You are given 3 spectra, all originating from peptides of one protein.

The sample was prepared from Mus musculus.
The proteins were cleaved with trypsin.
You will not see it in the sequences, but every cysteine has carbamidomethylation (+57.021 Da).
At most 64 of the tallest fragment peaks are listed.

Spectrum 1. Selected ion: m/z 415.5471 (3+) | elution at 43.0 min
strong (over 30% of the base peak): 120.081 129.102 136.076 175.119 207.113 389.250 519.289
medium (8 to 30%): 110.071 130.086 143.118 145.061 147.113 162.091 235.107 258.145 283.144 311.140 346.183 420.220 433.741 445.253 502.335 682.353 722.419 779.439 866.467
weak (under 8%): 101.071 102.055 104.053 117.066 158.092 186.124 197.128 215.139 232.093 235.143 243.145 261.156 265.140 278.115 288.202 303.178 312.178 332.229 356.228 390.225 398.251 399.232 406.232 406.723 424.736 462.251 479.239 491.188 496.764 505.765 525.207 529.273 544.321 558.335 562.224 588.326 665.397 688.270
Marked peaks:
  147.113 y1 +K
  332.229 y3 +GK
  389.250 y4 +G
  502.335 y5 +I
  665.397 y6 +Y
  722.419 y7 +G
  779.439 y8 +G
  390.225 y8(2+)
  866.467 y9 +S
  433.741 y9(2+)
  462.251 y10(2+) +G
  505.765 y11(2+) +S
  235.107 b2 +SF
  129.102 y1-H2O
  130.086 y1-NH3
  424.736 y9-H2O(2+)
  496.764 y11-H2O(2+)
  562.224 b7-H2O
  207.113 a2
  117.066 internal-SG-CO
  145.061 internal-SG
  186.124 internal-GK
  232.093 internal-SGS
  243.145 internal-GGK
  278.115 internal-GGY
  356.228 internal-IGGK
  120.081 F immonium
  136.076 Y immonium
Call: SFSGSGGYIGGKK
How sure: firm, 99%
Lower-ranked matches: none
Probably co-isolated: SHGQDYLVGNR [z=3] - y1 175.119, y3 346.183, y4 445.253, b5 525.207, y5 558.335, b6 688.270

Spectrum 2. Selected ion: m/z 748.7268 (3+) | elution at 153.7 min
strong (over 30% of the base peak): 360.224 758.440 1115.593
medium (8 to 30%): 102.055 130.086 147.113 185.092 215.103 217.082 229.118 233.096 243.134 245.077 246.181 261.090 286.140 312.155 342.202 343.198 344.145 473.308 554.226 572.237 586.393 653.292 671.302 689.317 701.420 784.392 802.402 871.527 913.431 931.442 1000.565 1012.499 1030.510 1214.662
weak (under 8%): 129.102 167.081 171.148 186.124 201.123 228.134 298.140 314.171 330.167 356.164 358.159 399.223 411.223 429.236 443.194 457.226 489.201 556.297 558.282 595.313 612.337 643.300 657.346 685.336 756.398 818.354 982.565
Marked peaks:
  147.113 y1 +K
  246.181 y2 +V
  360.224 y3 +N
  473.308 y4 +L
  586.393 y5 +L
  701.420 y6 +D
  758.440 y7 +G
  871.527 y8 +L
  1000.565 y9 +E
  1115.593 y10 +D
  1214.662 y11 +V
  261.090 b2 +EM
  489.201 b4 +LD
  689.317 b6 +TV
  802.402 b7 +L
  931.442 b8 +E
  1030.510 b9 +V
  129.102 y1-H2O
  130.086 y1-NH3
  343.198 y3-NH3
  356.164 b3-H2O
  572.237 b5-H2O
  671.302 b6-H2O
  784.392 b7-H2O
  913.431 b8-H2O
  1012.499 b9-H2O
  102.055 a1
  233.096 a2
  201.123 internal-TV
  215.103 internal-VD
  217.082 internal-DT
  228.134 internal-LN
  229.118 internal-LD
  243.134 internal-LE
  245.077 internal-DE
  286.140 internal-LGD
  312.155 internal-LDT-H2O
  314.171 internal-VVD
  330.167 internal-LDT
  342.202 internal-VLE
  344.145 internal-VDE
  358.159 internal-DEL
  399.223 internal-LGDL
  429.236 internal-LDTV
  457.226 internal-VDEL
Call: EMLDTVLEVVDELGDLLNVK
How sure: firm, 99%
Lower-ranked matches: none

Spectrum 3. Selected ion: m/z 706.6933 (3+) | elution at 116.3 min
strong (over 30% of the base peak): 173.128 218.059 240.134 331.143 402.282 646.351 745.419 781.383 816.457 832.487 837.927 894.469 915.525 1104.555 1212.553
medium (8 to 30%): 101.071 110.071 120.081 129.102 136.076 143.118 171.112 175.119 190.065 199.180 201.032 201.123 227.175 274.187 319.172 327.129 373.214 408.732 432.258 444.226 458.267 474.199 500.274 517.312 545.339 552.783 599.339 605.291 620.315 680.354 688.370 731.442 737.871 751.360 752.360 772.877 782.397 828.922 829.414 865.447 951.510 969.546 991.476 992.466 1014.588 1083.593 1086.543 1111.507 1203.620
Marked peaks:
  175.119 y1 +R
  319.172 y3 +GS
  432.258 y4 +L
  545.339 y5 +I
  731.442 y7 +SV
  832.487 y8 +T
  969.546 y9 +H
  1083.593 y10 +N
  680.354 y12(2+) +EF
  737.871 y13(2+) +D
  781.383 y14(2+) +S
  837.927 y15(2+) +L
  894.469 y16(2+) +I
  218.059 b2 +GC
  331.143 b3 +L
  444.226 b4 +I
  772.877 y14-NH3(2+)
  828.922 y15-H2O(2+)
  829.414 y15-NH3(2+)
  190.065 a2
  110.071 H immonium
  120.081 F immonium
Call: GCLILSDEFNHTSVILGSR
How sure: firm, 99%
Lower-ranked matches: none
Probably co-isolated: ESQFLKEELVVAVEDVRK [z=3] - y3 402.282, y4 517.312, b5 605.291, y5 646.351, y6 745.419, y7 816.457, y8 915.525, b8 991.476, y9 1014.588, b9 1104.555, b10 1203.620

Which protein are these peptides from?
Serine palmitoyltransferase 3 (Sptlc3, Q8BG54).

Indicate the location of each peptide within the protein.
GCLILSDEFNHTSVILGSR (245-263), SFSGSGGYIGGKK (372-384), EMLDTVLEVVDELGDLLNVK (511-530).

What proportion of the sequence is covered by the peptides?
The protein has 563 residues and they cover 52 of them (9%).